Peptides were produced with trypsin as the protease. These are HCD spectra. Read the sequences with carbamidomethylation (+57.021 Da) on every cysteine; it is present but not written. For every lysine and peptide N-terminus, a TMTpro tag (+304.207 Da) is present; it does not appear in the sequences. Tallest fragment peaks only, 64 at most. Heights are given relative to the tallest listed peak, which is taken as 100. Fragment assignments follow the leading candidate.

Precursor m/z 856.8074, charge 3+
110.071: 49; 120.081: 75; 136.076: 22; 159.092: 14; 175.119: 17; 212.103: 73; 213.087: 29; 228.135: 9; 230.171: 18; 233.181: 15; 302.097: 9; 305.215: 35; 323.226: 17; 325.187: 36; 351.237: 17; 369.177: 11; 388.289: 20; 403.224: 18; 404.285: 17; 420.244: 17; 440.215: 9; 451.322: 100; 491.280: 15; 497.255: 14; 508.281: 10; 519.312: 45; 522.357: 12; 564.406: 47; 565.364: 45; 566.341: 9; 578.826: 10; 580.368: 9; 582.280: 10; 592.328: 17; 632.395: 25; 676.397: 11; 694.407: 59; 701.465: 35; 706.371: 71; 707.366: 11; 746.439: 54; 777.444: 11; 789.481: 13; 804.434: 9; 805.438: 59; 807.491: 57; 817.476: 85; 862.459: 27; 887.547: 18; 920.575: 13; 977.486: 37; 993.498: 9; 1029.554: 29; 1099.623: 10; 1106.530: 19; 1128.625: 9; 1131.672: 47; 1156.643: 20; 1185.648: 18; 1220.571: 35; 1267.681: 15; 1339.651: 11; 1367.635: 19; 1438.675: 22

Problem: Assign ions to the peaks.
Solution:
m/z 451.322: y1 +K
m/z 564.406: y2 +L
m/z 701.465: y3 +H
m/z 351.237: y3^2
m/z 887.547: y4 +W
m/z 1099.623: y6 +PD
m/z 1156.643: y7 +G
m/z 578.826: y7^2
m/z 404.285: b1 +V
m/z 519.312: b2 +D
m/z 632.395: b3 +I
m/z 746.439: b4 +N
m/z 817.476: b5 +A
m/z 1029.554: b7 +PD
m/z 1128.625: b8 +V
m/z 1185.648: b9 +G
m/z 1267.681: b10-17
m/z 789.481: a5
m/z 369.177: internal PDVG
m/z 110.071: immonium H
m/z 159.092: immonium W
m/z 305.215: whole tag

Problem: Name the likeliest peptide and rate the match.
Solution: VDINAPDVGVQGPDWHLK
Confidence: near certain, 99%

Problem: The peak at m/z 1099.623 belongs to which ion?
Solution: It is y6 at m/z 1099.623: the last 6 residues (PDWHLK), charge 1+.